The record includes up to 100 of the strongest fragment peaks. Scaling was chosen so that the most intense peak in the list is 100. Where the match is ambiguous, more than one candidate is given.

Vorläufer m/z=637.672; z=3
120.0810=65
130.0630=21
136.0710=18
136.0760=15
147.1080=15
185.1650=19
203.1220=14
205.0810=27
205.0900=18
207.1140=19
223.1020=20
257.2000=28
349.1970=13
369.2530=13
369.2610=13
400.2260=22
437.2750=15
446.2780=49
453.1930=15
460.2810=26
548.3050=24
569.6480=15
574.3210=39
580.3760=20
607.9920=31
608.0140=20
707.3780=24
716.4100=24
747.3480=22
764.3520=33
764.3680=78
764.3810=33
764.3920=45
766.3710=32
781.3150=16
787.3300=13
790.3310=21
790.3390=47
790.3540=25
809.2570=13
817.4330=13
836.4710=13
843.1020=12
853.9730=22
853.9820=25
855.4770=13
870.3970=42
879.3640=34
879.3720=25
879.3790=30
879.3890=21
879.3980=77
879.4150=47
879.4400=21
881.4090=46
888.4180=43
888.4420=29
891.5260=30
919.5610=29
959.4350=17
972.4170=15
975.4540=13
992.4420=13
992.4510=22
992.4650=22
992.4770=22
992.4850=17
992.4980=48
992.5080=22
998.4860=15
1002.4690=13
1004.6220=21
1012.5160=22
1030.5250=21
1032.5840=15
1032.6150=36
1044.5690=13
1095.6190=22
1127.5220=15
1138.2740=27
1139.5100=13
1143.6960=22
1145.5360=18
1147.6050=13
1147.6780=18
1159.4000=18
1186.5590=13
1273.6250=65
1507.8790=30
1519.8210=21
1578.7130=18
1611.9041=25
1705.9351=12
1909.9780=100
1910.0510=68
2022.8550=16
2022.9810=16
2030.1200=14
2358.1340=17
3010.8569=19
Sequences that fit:
- LVRKTSSFLDQRFQDA: 90%
Chemical formula: C84H135N25O26 | Cleavages seen: 6 of 15 | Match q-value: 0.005 | Protein match: Endothelin-converting enzyme 1 (ECE1, P42892) | Location: 398-413 | Residues whose order the peaks leave open: L1-R3, K4-F8, Q11-R12, F13-Q14, D15-A16
Peak identities:
205.0810,y2
764.3680,y6
879.3980,y7
992.4770,y8
369.2610,b3
1032.6150,b9
574.3210,b10++
716.4100,b12++
853.9730,b14++
747.3480,y6-NH3
975.4540,y8-NH3
185.1650,a2
1004.6220,a9
120.0810,imm F

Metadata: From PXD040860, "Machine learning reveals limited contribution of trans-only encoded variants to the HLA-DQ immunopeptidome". The analysed material came from Homo sapiens. Experimental condition: run type: fraction series; strain: IHW09004; material: HLA-homozygous B lymphoblastoid cells; medium: RPMI with 15% fetal bovine serum and sodium pyruvate; extract: HLA-DQ-bound peptides (SPVL3 antibody affinity eluate); fraction: RP-HPLC fraction 20. Digestion: none; peptides measured without protease treatment. Run on TripleTOF 5600.